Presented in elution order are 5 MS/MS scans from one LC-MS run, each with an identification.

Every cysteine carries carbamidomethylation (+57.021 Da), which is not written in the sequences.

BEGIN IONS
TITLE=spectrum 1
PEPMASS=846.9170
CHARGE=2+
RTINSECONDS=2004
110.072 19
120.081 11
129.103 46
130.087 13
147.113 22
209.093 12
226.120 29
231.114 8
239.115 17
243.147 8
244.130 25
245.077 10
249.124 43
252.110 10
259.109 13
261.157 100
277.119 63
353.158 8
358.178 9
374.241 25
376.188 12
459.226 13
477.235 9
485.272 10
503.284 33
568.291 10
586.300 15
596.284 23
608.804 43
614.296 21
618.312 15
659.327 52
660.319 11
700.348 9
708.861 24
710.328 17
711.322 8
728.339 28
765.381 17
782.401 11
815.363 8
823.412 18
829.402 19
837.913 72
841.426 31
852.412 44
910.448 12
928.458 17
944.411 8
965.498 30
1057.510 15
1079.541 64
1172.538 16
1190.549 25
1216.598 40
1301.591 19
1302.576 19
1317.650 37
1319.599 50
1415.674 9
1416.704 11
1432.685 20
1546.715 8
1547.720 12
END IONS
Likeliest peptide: EFVTHNLSFDEINK
Estimated probability: 99%
Close rivals: none
Fragment assignments:
* 110.07 = immonium H
* 120.08 = immonium F
* 129.10 = y1-H2O
* 130.09 = y1-NH3
* 147.11 = y1
* 239.12 = internal TH
* 243.15 = y2-H2O
* 244.13 = y2-NH3
* 245.08 = internal DE
* 249.12 = a2
* 252.11 = internal HN
* 259.11 = b2-H2O
* 261.16 = y2
* 277.12 = b2
* 353.16 = internal THN
* 358.18 = b3-H2O
* 374.24 = y3
* 376.19 = b3
* 459.23 = b4-H2O
* 477.24 = b4
* 485.27 = y4-H2O
* 503.28 = y4
* 586.30 = a5
* 596.28 = b5-H2O
* 608.80 = y10^2
* 614.30 = b5
* 618.31 = y5
* 659.33 = y11^2
* 700.35 = y12-NH3^2
* 708.86 = y12^2
* 710.33 = b6-H2O
* 728.34 = b6
* 765.38 = y6
* 782.40 = y13^2
* 823.41 = b7-H2O
* 837.91 = precursor-H2O^2
* 841.43 = b7
* 852.41 = y7
* 910.45 = b8-H2O
* 928.46 = b8
* 965.50 = y8
* 1057.51 = b9-H2O
* 1079.54 = y9
* 1172.54 = b10-H2O
* 1190.55 = b10
* 1216.60 = y10
* 1301.59 = b11-H2O
* 1302.58 = b11-NH3
* 1317.65 = y11
* 1319.60 = b11
* 1432.69 = b12
* 1546.72 = b13
* 1547.72 = b13 13C

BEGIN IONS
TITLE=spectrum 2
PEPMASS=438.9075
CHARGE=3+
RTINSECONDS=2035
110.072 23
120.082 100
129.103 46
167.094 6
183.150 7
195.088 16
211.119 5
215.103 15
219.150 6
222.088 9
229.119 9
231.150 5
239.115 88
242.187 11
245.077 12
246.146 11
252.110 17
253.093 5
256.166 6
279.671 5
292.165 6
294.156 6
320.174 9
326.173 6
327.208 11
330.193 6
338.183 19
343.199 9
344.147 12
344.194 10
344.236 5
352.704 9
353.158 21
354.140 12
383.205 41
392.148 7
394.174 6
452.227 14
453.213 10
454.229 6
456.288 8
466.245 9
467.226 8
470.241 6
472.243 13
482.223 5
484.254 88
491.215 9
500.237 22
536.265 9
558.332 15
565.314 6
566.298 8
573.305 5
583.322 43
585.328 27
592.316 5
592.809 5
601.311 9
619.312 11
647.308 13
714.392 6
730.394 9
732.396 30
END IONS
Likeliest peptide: IKVDEFVTHNL
Estimated probability: 99%
Close rivals: none
Fragment assignments:
* 110.07 = immonium H
* 120.08 = immonium F
* 211.12 = internal TH-CO
* 215.10 = internal VD
* 229.12 = y2-NH3
* 239.12 = internal TH
* 242.19 = b2
* 245.08 = internal DE
* 246.15 = y2
* 252.11 = internal HN
* 292.17 = y5^2
* 320.17 = internal VTH-H2O
* 338.18 = internal VTH
* 343.20 = internal KVD
* 344.15 = internal VDE
* 353.16 = internal THN
* 383.21 = y3
* 392.15 = internal DEF
* 452.23 = internal VTHN
* 456.29 = b4
* 466.25 = y4-H2O
* 467.23 = y4-NH3
* 472.24 = internal KVDE
* 484.25 = y4
* 491.22 = internal VDEF
* 565.31 = y5-H2O
* 566.30 = y5-NH3
* 583.32 = y5
* 585.33 = b5
* 592.32 = b10^2
* 592.81 = y10-NH3^2
* 601.31 = y10^2
* 714.39 = b6-H2O
* 730.39 = y6
* 732.40 = b6

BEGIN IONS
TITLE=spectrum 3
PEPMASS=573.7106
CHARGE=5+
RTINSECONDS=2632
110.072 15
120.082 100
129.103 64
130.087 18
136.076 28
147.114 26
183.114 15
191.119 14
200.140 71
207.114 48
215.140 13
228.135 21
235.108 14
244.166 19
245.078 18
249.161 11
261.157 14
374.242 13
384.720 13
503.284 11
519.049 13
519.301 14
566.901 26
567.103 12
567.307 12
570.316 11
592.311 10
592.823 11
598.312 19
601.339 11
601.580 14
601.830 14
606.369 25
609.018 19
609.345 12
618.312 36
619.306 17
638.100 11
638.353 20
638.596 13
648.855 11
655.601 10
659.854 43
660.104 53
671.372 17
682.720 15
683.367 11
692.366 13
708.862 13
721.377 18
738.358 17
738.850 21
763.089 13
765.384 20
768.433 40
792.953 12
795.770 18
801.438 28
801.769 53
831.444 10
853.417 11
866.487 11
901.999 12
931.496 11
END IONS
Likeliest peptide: NLSFDEINKAFELMHSGKSIRTVVK isolated at M+1
Estimated probability: 90%
Close rivals: none
Fragment assignments:
* 110.07 = immonium H
* 120.08 = immonium F
* 129.10 = y1-H2O
* 130.09 = y1-NH3
* 147.11 = y1
* 200.14 = a2
* 215.14 = y4-NH3^2
* 228.14 = b2
* 606.37 = y11^2
* 763.09 = y20^3
* 792.95 = y14^2
* 801.44 = y21^3
* 801.77 = y21^3 13C
* 866.49 = y15^2
* 902.00 = y16^2

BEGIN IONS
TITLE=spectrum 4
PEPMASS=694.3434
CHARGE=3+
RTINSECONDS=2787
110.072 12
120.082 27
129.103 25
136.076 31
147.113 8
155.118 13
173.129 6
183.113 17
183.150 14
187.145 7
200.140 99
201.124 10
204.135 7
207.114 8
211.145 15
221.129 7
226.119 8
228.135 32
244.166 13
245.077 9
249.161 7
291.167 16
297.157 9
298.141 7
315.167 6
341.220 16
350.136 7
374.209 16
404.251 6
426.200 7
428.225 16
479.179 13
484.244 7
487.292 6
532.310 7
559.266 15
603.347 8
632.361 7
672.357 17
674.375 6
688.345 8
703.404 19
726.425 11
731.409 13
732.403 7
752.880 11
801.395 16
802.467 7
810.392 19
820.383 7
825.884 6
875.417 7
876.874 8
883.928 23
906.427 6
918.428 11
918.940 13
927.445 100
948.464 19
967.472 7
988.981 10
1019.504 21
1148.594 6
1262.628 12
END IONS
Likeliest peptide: NLSFDEIN(deam)KAFELMHSGK
Estimated probability: 99%
Close rivals: none
Fragment assignments:
* 110.07 = immonium H
* 120.08 = immonium F
* 129.10 = y1-H2O
* 147.11 = y1
* 173.13 = internal LS-CO
* 183.11 = internal LS-H2O
* 200.14 = a2
* 201.12 = internal LS
* 204.14 = y2
* 228.14 = b2
* 245.08 = internal DE
* 291.17 = y3
* 297.16 = b3-H2O
* 298.14 = b3-NH3
* 315.17 = b3
* 350.14 = internal SFD
* 428.23 = y4
* 479.18 = internal SFDE
* 559.27 = y5
* 672.36 = y6
* 752.88 = y13^2
* 801.40 = y7
* 810.39 = y14^2
* 875.42 = y15-NH3^2
* 883.93 = y15^2
* 927.45 = y16^2
* 948.46 = y8
* 1019.50 = y9
* 1262.63 = y11

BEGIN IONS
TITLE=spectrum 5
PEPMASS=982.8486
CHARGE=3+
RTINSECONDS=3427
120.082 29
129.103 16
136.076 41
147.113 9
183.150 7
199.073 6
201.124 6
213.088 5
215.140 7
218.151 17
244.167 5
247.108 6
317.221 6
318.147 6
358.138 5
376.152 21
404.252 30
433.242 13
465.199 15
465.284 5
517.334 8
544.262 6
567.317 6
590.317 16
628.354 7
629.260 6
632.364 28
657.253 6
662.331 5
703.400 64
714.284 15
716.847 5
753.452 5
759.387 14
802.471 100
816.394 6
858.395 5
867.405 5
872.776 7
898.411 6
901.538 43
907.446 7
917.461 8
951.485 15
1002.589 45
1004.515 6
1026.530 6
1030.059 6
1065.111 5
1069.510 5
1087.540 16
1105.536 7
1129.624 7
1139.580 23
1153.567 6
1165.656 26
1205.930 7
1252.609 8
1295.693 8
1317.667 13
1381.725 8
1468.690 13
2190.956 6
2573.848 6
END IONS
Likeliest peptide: KGKTILHYMGTSTFSEYTVVADISVAK
Estimated probability: 99%
Close rivals: none
Fragment assignments:
* 120.08 = immonium F
* 129.10 = y1-H2O
* 136.08 = immonium Y
* 147.11 = y1
* 201.12 = y2-NH3
* 215.14 = internal TI
* 218.15 = y2
* 317.22 = y3
* 404.25 = y4
* 465.20 = internal TFSE
* 465.28 = internal TILH
* 517.33 = y5
* 632.36 = y6
* 703.40 = y7
* 802.47 = y8
* 901.54 = y9
* 1002.59 = y10
* 1129.62 = b10
* 1153.57 = y21^2
* 1165.66 = y11
* 1381.73 = y13

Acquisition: Sample species: Homo sapiens. Fragmentation used: HCD.